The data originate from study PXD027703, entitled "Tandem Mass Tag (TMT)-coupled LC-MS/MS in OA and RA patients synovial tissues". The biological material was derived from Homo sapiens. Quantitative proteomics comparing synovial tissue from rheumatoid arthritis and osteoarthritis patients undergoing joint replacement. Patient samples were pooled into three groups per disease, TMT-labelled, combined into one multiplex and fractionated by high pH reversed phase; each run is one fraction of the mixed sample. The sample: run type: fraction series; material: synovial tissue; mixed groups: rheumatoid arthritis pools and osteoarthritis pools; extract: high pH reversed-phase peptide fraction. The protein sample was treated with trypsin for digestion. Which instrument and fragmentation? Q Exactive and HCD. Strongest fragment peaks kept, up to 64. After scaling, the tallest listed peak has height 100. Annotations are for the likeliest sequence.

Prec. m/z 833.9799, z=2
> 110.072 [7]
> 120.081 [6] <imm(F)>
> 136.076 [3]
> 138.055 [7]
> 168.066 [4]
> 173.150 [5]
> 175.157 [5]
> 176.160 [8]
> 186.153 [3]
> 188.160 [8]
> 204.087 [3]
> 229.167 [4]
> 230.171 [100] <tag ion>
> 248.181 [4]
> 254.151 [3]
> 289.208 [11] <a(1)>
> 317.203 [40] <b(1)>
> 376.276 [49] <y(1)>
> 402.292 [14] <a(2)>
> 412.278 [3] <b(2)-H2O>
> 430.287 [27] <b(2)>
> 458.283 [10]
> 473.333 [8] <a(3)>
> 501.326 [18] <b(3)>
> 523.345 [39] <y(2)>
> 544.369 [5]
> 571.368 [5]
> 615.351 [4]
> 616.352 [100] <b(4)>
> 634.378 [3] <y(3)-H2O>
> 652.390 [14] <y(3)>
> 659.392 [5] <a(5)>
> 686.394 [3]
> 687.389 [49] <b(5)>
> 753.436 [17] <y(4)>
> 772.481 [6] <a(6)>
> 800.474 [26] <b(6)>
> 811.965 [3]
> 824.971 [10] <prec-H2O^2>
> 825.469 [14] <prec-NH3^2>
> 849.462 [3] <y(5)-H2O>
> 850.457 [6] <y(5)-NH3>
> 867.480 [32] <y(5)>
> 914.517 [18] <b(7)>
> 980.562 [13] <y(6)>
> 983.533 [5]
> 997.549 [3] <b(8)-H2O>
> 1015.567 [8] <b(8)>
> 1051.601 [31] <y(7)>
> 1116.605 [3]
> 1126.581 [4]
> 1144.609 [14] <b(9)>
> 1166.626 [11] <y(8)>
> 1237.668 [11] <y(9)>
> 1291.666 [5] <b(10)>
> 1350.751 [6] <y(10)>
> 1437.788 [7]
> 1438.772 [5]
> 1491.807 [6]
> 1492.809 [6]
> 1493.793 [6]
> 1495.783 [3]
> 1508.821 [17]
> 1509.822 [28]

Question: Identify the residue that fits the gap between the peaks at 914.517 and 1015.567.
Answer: A difference of 101.050 is observed; it matches threonine (T), residue mass 101.048.

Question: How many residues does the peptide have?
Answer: 11 residues in total.

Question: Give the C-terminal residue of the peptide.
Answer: Lysine, i.e. K.

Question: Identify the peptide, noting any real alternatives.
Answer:
* [+229.1629]-SLADAINTEFK[+229.1629] [secure, 99%]

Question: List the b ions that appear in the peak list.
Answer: b1, b2, b3, b4, b5, b6, b7, b8, b9 and b10.

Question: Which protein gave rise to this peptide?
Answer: Vimentin (VIM, P08670), residues 87 to 97.

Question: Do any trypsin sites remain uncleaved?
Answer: No missed cleavages.